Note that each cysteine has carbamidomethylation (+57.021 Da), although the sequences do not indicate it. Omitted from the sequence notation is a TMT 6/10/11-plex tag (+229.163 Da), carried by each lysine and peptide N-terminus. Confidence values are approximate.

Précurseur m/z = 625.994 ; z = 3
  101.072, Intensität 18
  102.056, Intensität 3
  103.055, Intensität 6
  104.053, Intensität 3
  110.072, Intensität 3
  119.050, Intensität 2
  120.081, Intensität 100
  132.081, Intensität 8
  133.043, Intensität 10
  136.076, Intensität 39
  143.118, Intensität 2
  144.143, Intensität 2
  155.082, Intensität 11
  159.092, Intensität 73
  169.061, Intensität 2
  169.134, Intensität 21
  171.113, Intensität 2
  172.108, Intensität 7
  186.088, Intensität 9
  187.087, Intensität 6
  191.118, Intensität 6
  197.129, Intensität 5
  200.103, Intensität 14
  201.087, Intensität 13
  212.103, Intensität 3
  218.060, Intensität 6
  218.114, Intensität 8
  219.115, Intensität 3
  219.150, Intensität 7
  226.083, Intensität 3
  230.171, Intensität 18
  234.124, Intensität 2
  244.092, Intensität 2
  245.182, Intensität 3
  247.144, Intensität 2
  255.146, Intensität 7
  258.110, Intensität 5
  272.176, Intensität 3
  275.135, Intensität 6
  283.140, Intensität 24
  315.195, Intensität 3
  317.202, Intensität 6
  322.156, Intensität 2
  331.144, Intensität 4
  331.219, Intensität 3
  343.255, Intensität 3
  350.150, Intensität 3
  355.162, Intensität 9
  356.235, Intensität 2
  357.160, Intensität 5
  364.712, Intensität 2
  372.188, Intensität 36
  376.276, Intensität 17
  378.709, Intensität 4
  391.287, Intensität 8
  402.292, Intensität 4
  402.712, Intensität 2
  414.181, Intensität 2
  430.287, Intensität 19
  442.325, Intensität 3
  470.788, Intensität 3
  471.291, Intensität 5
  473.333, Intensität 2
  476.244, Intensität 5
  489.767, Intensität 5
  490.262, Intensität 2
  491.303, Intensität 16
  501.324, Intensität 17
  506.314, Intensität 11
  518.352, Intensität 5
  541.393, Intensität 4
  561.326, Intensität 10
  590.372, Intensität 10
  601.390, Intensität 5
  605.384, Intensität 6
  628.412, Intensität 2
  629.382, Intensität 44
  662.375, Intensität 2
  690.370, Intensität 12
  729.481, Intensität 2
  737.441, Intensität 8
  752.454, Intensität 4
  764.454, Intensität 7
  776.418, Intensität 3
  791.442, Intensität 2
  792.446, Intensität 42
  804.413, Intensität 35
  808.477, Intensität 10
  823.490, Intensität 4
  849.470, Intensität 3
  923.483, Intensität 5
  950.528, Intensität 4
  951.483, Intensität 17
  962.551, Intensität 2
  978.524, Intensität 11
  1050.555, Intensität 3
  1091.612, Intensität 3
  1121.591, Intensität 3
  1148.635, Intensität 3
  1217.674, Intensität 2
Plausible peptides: {"SIAQYWLGCPVPGQA": 0.99}
Chemical formula: C83[13C]4H131N20[15N]O23S | Theoretical neutral mass: 1874.9552 Da | Intensity explained: 48% | Neutral mass: 1874.960 Da | Order taken from the database: C9-V11, Q14-A15
Interpreted peaks: 159.092 is imm(W), 629.382 is b(4), 792.446 is b(5), 136.076 is imm(Y), 372.188 is y(4), 283.140 is internal-PGQ, 430.287 is b(2), 230.171 is intact tag, 101.072 is imm(Q), 501.324 is b(3), 200.103 is y(2)-H2O, 201.087 is y(2)-NH3, 978.524 is b(6), 133.043 is imm(C(cam)), 355.162 is y(4)-NH3, 218.114 is y(2), 764.454 is a(5), 275.135 is y(3), 317.202 is b(1), 601.390 is a(4), 258.110 is y(3)-NH3, 357.160 is internal-CPV, 402.292 is a(2), 950.528 is a(6), 331.144 is internal-LGC, 1148.635 is b(8), 1091.612 is b(7), 414.181 is internal-GCPV, 473.333 is a(3)

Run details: The sample comes from Bos taurus. Sample conditions: material: serum. Digestion was done with trypsin. The data come from Q Exactive.